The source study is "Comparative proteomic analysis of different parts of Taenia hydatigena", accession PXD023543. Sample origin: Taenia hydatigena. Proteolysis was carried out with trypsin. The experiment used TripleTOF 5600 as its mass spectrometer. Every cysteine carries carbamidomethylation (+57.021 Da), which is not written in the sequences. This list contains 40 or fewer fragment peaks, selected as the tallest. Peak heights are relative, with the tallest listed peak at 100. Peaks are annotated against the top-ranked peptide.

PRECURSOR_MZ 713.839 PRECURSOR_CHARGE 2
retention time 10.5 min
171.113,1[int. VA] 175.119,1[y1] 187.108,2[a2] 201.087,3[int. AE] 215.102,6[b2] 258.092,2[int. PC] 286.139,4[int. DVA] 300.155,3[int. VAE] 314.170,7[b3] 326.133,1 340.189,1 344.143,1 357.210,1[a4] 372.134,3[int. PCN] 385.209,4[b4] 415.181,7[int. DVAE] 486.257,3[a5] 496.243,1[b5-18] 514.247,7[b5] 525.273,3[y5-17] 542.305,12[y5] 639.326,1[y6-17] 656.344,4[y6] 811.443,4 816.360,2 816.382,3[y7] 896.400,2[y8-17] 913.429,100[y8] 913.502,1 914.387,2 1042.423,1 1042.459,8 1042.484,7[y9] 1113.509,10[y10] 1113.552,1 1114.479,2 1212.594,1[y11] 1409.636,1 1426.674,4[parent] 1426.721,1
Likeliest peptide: VDVAEPCNPGNVR
P(correct): 0.99
Chemical formula: C58H95N19O21S; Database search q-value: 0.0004; Observed mass: 1425.663 Da